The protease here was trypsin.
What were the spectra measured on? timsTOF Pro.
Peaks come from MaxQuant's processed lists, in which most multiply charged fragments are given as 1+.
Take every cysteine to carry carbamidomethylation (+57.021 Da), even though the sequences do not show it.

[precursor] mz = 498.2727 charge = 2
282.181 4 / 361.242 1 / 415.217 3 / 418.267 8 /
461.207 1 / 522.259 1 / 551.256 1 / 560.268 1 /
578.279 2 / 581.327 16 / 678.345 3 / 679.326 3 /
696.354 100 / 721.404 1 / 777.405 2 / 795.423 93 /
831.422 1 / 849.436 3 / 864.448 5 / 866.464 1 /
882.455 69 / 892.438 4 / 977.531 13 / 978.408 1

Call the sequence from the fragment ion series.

The 2+ precursor at m/z 498.2727 corresponds to a neutral mass of 994.531 Da.

With water plus a proton (19.018) as the starting point, the y ladder from the C-terminus reads:
y ion 361.242: +342.224 = a gap that this step does not resolve
y ion 418.267: +57.025 = G
y ion 581.327: +163.060 = Y
y ion 696.354: +115.027 = D
y ion 795.423: +99.069 = V
y ion 882.455: +87.032 = S
Gap from the last y ion to MH+: 113.08 = L/I

b series, N-terminal end first, starting from the mass of a proton (1.007):
b ion 415.217: +414.210 = a gap that this step does not resolve
b ion 578.279: +163.062 = Y
b ion 849.436: +271.157 = a gap that this step does not resolve
Whole peptide (MH+, less water) minus the last b ion: 128.09 = K

Between the cleavages of b 849.436 and y 361.242, by the precursor mass: 214.13 = possibly L/I + T

What the steps support is LSVDYG<gap 214.13>K; they leave the rest open. Mass does not tell L from I, so L stands for either.

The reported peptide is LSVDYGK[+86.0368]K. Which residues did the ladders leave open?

- K[+86.0368]: calculated 214.132, observed 214.13
Total: 994.534 Da calculated, 994.531 Da from the precursor.

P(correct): 90%
Fragment assignments: 282.181 b3-H2O+, 361.242 y2+, 415.217 b4+, 418.267 y3+, 560.268 b5-H2O+, 578.279 b5+, 581.327 y4+, 678.345 y5-H2O+, 679.326 y5-NH3+, 696.354 y5+, 777.405 y6-H2O+, 795.423 y6+, 831.422 b7-H2O+, 849.436 b7+, 864.448 y7-H2O+, 882.455 y7+